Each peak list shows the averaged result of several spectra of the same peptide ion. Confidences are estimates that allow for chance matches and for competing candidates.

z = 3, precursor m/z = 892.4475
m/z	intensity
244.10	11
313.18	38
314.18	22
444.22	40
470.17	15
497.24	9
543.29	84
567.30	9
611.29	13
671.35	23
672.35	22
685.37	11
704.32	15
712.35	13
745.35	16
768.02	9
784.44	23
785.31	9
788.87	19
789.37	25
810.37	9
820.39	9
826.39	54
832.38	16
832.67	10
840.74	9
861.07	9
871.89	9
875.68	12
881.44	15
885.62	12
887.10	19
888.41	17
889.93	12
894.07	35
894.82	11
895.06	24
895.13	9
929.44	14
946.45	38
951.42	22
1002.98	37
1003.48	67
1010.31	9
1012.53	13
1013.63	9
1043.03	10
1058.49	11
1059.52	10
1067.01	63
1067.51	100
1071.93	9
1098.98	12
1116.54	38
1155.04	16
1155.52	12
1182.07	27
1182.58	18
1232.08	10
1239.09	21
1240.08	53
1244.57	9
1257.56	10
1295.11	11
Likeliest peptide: VVNMVQLDISSNHGNLELTC[Carbamidomethyl]IYR (99%)
Modifications: carbamidomethylation on C20; Chemical formula: C114H187N33O37S2; Theoretical neutral mass: 2674.3207 Da; Intensity explained: 59%
Ions assigned: 313.18 b3 | 444.22 b4 | 543.29 b5 | 611.29 y4 | 671.35 b6 | 712.35 y5 | 745.35 y12(2+) | 784.44 b7 | 788.87 y13(2+) | 789.37 y13(2+) iso1 | 826.39 y21(3+) | 832.38 y14(2+) | 881.44 b8-H2O | 946.45 y16(2+) | 1002.98 y17(2+) | 1003.48 y17(2+) iso1 | 1012.53 b9 | 1058.49 y18-NH3(2+) | 1067.01 y18(2+) | 1067.51 y18(2+) iso1 | 1116.54 y19(2+) | 1182.07 y20(2+) | 1182.58 y20(2+) iso1 | 1239.09 y21(2+)

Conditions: The sample comes from Zea mays. MS/MS fragmentation: CID.